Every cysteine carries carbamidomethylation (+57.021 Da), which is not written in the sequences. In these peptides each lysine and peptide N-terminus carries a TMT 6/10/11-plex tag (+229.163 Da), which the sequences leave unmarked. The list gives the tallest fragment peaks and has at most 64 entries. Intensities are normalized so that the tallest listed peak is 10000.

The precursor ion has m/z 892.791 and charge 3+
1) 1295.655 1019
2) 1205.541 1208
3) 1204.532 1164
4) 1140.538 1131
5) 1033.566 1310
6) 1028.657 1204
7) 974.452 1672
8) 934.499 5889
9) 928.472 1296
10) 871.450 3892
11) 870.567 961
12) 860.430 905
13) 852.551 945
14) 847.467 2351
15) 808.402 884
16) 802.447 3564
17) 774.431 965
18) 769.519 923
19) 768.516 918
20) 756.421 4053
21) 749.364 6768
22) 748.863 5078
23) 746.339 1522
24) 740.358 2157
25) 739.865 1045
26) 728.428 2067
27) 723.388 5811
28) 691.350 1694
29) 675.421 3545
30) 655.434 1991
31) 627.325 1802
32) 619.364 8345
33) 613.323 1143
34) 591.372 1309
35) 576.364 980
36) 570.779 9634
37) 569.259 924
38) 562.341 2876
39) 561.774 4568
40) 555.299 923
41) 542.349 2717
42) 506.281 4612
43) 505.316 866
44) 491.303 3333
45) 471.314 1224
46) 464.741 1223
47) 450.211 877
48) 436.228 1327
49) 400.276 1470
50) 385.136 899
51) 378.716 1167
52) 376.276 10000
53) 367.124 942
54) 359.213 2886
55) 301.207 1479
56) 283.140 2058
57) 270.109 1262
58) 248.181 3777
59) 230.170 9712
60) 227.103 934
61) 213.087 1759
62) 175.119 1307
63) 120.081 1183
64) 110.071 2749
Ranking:
1. EFLHN[Deamidated]GPDLQDFVSGDLADK (almost certain)
Elemental formula: C114[13C]8H184N26[15N]2O39
Monoisotopic mass: 2675.3485 Da
Matched intensity: 72%
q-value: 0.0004
Protein: Lipoyl synthase, mitochondrial (Lias, Q99M04)
Residues: 36-55
Protein's organism: Mus musculus
Precursor neutral mass: 2675.351 Da
Residues whose order the peaks leave open: P7-D8, G15-D16
Peak assignments: 110.071 -> Imm-H; 120.081 -> Imm-F; 213.087 -> int PD; 230.170 -> intact tag; 270.109 -> int N[Deamidated]GP; 359.213 -> b1; 376.276 -> y1; 378.716 -> b4++; 385.136 -> int N[Deamidated]GPD; 436.228 -> b5++; 464.741 -> b6++; 491.303 -> y2; 506.281 -> b2; 561.774 -> b8-H2O++; 562.341 -> y3; 569.259 -> int PDLQD; 570.779 -> b8++; 591.372 -> a3; 619.364 -> b3; 627.325 -> b9++; 675.421 -> y4; 691.350 -> b10++; 728.428 -> a4; 739.865 -> b11-H2O++; 740.358 -> b11-NH3++; 748.863 -> b11++; 749.364 -> b11++ isotope; 756.421 -> b4; 847.467 -> y6; 871.450 -> b5; 928.472 -> b6; 934.499 -> y7; 1033.566 -> y8; 1140.538 -> b8; 1295.655 -> y10

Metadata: Organisms in this study: Homo sapiens and Mus musculus. Conditions of this sample: method: TMT isobaric labelling, high pH reversed-phase fractionation, nanoLC-MS/MS DDA; fraction: fraction 11. Digestion of the proteins employed trypsin. Fragmentation used: HCD.